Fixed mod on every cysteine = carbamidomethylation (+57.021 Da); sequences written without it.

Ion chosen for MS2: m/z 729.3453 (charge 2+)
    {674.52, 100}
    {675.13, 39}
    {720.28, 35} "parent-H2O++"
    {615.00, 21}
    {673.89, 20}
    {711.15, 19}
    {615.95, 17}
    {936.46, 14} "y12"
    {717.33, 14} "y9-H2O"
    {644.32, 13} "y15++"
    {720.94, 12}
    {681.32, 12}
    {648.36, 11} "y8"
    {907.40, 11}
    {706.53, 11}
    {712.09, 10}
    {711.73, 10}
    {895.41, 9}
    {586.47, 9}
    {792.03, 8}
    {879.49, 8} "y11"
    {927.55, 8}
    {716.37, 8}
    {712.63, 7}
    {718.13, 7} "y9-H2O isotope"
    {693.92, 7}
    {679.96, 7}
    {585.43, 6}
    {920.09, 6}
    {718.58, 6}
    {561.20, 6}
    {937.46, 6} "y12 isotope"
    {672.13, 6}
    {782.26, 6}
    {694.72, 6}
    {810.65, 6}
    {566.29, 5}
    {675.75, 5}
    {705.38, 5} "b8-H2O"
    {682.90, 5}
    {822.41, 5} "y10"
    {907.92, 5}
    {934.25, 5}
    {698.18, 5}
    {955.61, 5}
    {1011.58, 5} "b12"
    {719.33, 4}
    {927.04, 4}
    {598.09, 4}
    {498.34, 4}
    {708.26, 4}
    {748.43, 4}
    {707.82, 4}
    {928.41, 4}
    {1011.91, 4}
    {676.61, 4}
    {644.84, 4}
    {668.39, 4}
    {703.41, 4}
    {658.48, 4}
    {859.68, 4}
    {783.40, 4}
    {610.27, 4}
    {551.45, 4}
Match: GLFGFGGSSSGGGGTGR 90%
Mods: none; Chemical formula: C61H92N20O22; Precursor error: +4.5 ppm; Matched intensity: 20%; Organism: Arabidopsis thaliana; Order not fixed by the main ion series: G1-L2, F3-F5, S10-G12, G13-R17

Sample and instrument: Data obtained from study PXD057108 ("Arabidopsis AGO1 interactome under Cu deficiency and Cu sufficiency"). Species sampled: Arabidopsis thaliana. Recorded for this sample: strain: Col-0; material: seedlings; time: 12 days growth; extract: Strep-Tactin affinity purification of TST-AGO1 complexes. Proteolysis: trypsin. Which instrument and fragmentation? Orbitrap Fusion and CID. Fragment tolerance: 0.5 m/z.